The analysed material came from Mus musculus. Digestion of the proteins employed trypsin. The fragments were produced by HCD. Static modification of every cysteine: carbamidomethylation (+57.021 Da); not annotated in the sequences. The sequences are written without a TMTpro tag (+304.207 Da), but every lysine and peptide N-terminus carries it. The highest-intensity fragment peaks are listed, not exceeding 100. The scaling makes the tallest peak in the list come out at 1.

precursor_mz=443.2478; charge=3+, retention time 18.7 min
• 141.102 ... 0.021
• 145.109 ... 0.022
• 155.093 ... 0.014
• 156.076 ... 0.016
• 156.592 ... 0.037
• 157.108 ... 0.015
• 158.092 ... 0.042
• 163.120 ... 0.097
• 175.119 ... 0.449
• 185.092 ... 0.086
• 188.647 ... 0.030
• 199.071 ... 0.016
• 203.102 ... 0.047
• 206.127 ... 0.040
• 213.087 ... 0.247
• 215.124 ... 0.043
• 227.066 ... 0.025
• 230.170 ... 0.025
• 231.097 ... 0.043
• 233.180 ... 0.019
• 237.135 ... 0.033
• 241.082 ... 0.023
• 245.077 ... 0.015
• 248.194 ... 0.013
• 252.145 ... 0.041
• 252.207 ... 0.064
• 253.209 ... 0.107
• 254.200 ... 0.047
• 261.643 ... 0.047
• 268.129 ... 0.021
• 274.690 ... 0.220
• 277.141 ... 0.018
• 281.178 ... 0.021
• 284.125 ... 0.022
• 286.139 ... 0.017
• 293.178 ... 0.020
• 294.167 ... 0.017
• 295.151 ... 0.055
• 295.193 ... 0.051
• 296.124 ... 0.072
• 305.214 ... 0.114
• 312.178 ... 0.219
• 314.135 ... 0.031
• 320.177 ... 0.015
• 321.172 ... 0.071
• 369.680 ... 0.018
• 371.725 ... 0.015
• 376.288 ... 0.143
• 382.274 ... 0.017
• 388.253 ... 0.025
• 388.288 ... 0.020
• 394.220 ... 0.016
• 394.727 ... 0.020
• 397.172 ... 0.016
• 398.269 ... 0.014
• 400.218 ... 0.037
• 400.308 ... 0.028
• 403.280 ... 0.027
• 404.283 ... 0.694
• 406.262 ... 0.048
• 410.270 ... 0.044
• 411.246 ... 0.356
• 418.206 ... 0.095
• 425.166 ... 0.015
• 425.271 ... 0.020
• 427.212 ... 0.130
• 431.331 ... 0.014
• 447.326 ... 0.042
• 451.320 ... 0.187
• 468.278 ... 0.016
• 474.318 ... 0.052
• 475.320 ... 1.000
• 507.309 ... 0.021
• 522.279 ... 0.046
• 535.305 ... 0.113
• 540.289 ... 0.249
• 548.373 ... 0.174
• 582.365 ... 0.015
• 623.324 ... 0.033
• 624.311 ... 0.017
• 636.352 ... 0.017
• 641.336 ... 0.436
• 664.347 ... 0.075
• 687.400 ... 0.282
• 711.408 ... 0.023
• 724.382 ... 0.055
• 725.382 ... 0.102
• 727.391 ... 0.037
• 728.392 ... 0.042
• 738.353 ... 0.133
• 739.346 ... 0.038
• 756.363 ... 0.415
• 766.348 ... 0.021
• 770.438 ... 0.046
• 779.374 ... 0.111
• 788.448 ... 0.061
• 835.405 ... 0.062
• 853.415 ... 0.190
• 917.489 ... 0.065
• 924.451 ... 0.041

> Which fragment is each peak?
156.59 y2^2+, 157.11 y1-18, 158.09 y1-17, 175.12 y1, 185.09 int PD-28, 203.10 int TE-28, 206.13 y3^2+, 213.09 int PD, 231.10 int TE, 237.14 int VH, 261.64 y4-18^2+, 284.13 int APD, 294.17 y2-18, 295.15 y2-17, 296.12 int PDT-18, 305.21 whole tag, 312.18 y2, 314.14 int PDT, 321.17 y5^2+, 369.68 y6-18^2+, 376.29 a1, 394.22 y3-17, 404.28 b1, 411.25 y3, 418.21 y7-18^2+, 427.21 y7^2+, 447.33 a2, 475.32 b2, 522.28 y4-18, 540.29 y4, 623.32 y5-18, 624.31 y5-17, 641.34 y5, 687.40 b4, 738.35 y6-18, 756.36 y6, 770.44 b5-18, 788.45 b5, 835.41 y7-18, 853.42 y7, 917.49 b6, 924.45 y8

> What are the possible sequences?
VAPDTEVHR (prob. 99%)

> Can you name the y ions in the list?
y1, y2, y3, y4, y5, y6, y7 and y8.

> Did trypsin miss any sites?
No missed cleavages.

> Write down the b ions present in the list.
b1, b2, b4, b5 and b6.

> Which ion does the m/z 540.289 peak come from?
The peak at m/z 540.289 comes from y4, that is, the last 4 residues (EVHR), charge 1+.